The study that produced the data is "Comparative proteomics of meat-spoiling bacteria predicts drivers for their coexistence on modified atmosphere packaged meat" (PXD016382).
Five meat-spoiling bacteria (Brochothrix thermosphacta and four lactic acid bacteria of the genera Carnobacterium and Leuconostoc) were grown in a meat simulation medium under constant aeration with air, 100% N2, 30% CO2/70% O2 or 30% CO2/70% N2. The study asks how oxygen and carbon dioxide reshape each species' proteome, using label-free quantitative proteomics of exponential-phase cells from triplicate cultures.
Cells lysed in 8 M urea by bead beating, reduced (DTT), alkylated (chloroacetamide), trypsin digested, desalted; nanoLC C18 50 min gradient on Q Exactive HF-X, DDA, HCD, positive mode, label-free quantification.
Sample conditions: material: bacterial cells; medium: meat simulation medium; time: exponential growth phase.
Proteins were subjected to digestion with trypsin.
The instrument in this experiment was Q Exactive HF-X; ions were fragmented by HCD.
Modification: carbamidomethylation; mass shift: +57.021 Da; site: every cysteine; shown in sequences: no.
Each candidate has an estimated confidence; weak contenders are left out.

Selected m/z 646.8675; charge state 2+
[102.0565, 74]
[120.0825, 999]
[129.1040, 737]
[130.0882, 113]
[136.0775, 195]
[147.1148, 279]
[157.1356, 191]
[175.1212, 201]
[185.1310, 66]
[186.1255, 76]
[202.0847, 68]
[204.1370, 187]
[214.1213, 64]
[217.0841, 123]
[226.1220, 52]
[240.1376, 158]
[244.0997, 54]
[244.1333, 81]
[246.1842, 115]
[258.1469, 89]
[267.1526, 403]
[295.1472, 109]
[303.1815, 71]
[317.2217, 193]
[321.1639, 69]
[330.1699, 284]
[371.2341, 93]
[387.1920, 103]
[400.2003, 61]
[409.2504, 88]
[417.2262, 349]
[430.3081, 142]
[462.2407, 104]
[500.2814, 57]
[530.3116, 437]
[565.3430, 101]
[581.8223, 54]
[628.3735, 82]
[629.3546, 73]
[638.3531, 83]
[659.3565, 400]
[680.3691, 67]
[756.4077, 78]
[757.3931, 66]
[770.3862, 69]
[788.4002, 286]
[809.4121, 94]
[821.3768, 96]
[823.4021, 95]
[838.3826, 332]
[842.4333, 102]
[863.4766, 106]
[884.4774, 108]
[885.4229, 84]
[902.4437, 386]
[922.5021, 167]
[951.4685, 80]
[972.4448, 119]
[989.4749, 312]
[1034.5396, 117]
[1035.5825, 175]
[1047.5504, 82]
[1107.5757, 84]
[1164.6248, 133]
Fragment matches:
147.11 y1 +K
246.18 y2 +V
409.25 y3 +Y
565.34 y5 +GV
680.37 y6 +N(deam)
809.41 y7 +E
922.50 y8 +L
1035.58 y9 +I
1164.62 y10 +E
258.15 b2 +KE
371.23 b3 +I
884.48 b8
1047.55 b9 +Y
129.10 y1-H2O
130.09 y1-NH3
240.14 b2-H2O
638.35 precursor-NH3 2+
102.06 E immonium
136.08 Y immonium
Plausible peptides:
1. KEILEN(deam)GVYVK, 99%
Modified residues: deamidation on N6; Molecular formula: C59H97N13O19; Theoretical neutral mass: 1291.7024 Da; Bonds covered: 9 of 10; Protein match: UDP-N-acetylmuramoylalanine--D-glutamate ligase (murD, A0A7Z8CWW4); Protein's organism: Carnobacterium divergens; Precursor neutral mass: 1291.720 Da; Residues the ladder does not order: G7-V8